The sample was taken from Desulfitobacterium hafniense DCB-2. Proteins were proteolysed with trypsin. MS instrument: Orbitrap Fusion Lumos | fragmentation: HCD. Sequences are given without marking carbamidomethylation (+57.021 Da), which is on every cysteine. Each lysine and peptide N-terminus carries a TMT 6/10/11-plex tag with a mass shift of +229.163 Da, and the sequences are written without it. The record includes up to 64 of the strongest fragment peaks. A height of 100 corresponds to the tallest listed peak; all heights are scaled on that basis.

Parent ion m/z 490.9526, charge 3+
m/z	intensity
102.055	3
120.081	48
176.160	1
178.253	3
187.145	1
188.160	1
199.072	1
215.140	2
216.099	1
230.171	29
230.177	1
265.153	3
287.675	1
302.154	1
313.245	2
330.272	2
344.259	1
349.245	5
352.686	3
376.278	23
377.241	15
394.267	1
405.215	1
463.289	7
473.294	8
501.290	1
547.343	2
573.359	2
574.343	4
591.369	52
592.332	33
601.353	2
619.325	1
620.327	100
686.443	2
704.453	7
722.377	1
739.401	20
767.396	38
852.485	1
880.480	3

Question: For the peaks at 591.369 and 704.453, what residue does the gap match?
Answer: The gap amounts to 113.084; the matching residue is leucine or isoleucine (L/I) at residue mass 113.084.

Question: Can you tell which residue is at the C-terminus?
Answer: The residue is lysine (K).

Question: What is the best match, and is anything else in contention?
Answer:
- FNEFITNK: firm

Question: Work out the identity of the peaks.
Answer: 102.055 = Imm-E, 120.081 = Imm-F, 187.145 = int(IT-CO), 215.140 = int(IT), 216.099 = int(TN), 230.171 = tag ion, 287.675 = y3-NH3++, 349.245 = a1+, 376.278 = y1+, 377.241 = b1+, 463.289 = a2+, 473.294 = y2-NH3+, 573.359 = y3-H2O+, 574.343 = y3-NH3+, 591.369 = y3+, 592.332 = a3+, 620.327 = b3+, 686.443 = y4-H2O+, 704.453 = y4+, 739.401 = a4+, 767.396 = b4+, 852.485 = a5+, 880.480 = b5+

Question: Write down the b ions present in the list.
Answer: b1, b3, b4 and b5.

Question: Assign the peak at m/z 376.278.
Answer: The signal at m/z 376.278 corresponds to y1+, namely the last residue (K), charge 1+.

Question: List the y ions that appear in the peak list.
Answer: y1, y3 and y4.